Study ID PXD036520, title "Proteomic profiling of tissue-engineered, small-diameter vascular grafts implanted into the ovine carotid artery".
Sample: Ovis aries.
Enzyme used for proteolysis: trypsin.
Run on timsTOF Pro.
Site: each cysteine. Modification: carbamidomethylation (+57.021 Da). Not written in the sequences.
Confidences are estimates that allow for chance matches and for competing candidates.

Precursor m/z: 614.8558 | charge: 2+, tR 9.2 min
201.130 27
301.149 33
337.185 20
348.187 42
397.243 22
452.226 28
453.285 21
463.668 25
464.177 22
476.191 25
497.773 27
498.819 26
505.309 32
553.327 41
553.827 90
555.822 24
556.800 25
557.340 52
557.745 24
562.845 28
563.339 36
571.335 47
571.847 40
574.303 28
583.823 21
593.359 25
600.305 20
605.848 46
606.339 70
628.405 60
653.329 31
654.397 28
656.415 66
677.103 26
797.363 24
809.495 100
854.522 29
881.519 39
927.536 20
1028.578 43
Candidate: TVTVRVPQKNS
Match confidence: 99%
Could also be: none
Elemental formula: C52H93N17O17; Theoretical neutral mass: 1227.6935 Da; Intensity explained: 28%; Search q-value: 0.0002; Measured neutral mass: 1227.697 Da
What each peak is: 348.187 y3; 453.285 int VPQK; 505.309 b9++; 553.327 b10-H2O++; 557.340 b5; 605.848 parent-H2O++; 606.339 parent-NH3++; 881.519 b8; 927.536 y8; 1028.578 y9